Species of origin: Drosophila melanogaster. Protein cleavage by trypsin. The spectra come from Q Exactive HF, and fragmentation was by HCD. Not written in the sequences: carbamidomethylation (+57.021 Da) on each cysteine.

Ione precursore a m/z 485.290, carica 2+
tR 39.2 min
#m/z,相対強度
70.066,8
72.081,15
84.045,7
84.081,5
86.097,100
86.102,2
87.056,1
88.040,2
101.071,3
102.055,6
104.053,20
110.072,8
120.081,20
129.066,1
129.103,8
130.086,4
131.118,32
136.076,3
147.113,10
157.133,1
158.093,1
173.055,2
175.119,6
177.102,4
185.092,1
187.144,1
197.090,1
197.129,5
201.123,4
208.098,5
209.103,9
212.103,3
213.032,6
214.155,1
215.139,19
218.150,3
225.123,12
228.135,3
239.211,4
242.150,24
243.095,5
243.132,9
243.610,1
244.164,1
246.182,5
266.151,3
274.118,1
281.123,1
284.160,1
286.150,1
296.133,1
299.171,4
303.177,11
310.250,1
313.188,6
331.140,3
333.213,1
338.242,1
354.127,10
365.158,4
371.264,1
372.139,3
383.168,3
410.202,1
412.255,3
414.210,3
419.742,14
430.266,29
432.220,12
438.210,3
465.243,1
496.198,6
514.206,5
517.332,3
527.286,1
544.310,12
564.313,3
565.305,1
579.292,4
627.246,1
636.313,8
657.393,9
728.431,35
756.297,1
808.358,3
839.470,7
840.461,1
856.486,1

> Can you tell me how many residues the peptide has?
9 residues long.

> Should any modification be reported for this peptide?
None to report.

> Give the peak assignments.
{"147.113": "y1", "246.182": "y2", "333.213": "y3", "430.266": "y4", "544.310": "y5", "657.393": "y6", "728.431": "y7", "856.486": "y8", "242.150": "b2", "313.188": "b3", "129.103": "y1-H2O", "130.086": "y1-NH3", "412.255": "y4-H2O", "527.286": "y5-NH3", "839.470": "y8-NH3", "419.742": "y8-H2O²⁺", "225.123": "b2-NH3", "214.155": "a2", "185.092": "internal PS", "212.103": "internal NP", "228.135": "internal IN", "266.151": "internal PSV-H2O", "284.160": "internal PSV", "299.171": "internal AIN", "70.066": "Imm-P", "72.081": "Imm-V", "84.045": "Imm-Q-NH3", "84.081": "Imm-K-NH3", "86.097": "Imm-L/I", "87.056": "Imm-N", "101.071": "Imm-Q"}

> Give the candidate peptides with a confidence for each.
LQAINPSVK (0.99)

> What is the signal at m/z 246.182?
The peak at m/z 246.182 is y2: the last 2 residues (VK), charge 1+.

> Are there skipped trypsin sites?
Count: 0.

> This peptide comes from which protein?
Fat body protein 2 (Fbp2, P54398), residues 49 to 57.

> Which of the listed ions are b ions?
b2 and b3.